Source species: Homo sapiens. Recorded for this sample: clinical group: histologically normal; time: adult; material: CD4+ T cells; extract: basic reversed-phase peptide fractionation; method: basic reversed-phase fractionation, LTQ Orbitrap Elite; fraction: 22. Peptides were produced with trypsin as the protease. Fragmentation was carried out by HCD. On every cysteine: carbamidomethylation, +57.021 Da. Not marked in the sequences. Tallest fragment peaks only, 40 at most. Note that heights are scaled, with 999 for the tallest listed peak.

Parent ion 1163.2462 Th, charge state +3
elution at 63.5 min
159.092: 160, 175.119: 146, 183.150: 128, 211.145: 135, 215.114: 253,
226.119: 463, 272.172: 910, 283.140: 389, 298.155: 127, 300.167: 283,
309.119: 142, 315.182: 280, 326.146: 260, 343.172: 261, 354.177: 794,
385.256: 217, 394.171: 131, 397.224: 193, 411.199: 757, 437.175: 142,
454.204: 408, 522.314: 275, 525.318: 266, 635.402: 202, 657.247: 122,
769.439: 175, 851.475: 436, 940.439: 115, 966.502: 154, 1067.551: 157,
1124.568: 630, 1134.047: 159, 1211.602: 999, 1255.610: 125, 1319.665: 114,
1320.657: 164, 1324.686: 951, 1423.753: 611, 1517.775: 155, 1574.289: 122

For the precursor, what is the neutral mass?
The value is 3486.717 Da, the product of (m/z − 1.00728) and 3.

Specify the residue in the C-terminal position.
Arginine (R)

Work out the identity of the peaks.
Imm-W 159.09, y1 175.12, internal-PI-CO 183.15, internal-PI 211.15, internal-PQ 226.12, y2 272.17, a3 298.16, b3-NH3 309.12, internal-WK 315.18, b3 326.15, internal-PQQ 354.18, y3 385.26, internal-PIW 397.22, b4-NH3 437.18, b4 454.20, y4 522.31, internal-PIWK 525.32, y5 635.40, internal-PNQDSD 657.25, internal-PIWKPF 769.44, y7 851.48, y8 966.50, y9 1067.55, y10 1124.57, y11 1211.60, y23²⁺ 1255.61, y12 1324.69, y13 1423.75, y27²⁺ 1517.78

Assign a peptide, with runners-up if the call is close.
[+43.0058]-GPQQPIWKPFPNQDSDSVVLSGTDSELHIPR
How sure: high